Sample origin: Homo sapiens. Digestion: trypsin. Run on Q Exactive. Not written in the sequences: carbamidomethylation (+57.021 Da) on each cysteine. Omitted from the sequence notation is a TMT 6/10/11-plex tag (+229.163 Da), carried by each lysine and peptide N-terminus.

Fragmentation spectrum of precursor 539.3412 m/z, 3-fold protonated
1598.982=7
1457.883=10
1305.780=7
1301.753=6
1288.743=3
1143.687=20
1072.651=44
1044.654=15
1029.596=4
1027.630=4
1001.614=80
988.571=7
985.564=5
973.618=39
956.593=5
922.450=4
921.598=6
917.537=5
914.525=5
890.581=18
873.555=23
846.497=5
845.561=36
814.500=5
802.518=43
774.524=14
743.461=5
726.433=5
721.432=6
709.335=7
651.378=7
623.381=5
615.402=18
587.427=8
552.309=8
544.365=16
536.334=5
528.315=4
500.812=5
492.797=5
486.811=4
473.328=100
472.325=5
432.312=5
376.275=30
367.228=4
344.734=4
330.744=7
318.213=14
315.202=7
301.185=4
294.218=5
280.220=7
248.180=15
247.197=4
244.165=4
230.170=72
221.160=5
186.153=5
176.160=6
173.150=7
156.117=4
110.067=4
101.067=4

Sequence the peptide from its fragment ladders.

Charge 3+ and m/z 539.3412 put the neutral mass of the precursor at 1615.002 Da.

The y series is read from the C-terminus and starts from water plus a proton (19.018):
y1 376.275: +357.257 = K(+229.16)
y2 473.328: +97.053 = P
y3 544.365: +71.037 = A
y4 615.402: +71.037 = A
y5 743.461: +128.059 = Q
y6 814.500: +71.039 = A
y8 1029.596: +215.096 = a gap that fits N + T, or Q + S (order open)
The gap from the last y ion to the whole peptide (MH+) is 586.41, which corresponds to K(+229.16) with the terminal +229.16

b ladder as read from the N-terminus, with a proton (1.007) as the base:
b1 587.427: +586.420 = K(+229.16) with the terminal +229.16
b3 802.518: +215.091 = a gap that fits N + T, or Q + S (order open)
b4 873.555: +71.037 = A
b5 1001.614: +128.059 = Q
b6 1072.651: +71.037 = A
b7 1143.687: +71.036 = A
From the final b ion to the full peptide (MH+, water subtracted): 454.31 = a gap that fits K(+229.16) + P (order open)

Combined: K[215.091 Da]AQAAPK. These steps give only the mass of each gap.

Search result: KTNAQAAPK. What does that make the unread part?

Gap 215.091 -> TN (215.091)
Calculated mass 1615.003 Da; observed 1615.002 Da.

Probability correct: 99%
Peaks accounted for: intact tag 230.17, b(1)++ 294.22, y(1) 376.28, y(2) 473.33, b(5)-NH3++ 492.80, b(6)-NH3++ 528.32, y(3) 544.37, b(1) 587.43, y(4) 615.40, y(5)-NH3 726.43, y(5) 743.46, a(3) 774.52, b(3) 802.52, y(6) 814.50, a(4) 845.56, b(4) 873.56, a(5) 973.62, b(5) 1001.61, y(8) 1029.60, a(6) 1044.65, b(6) 1072.65, b(7) 1143.69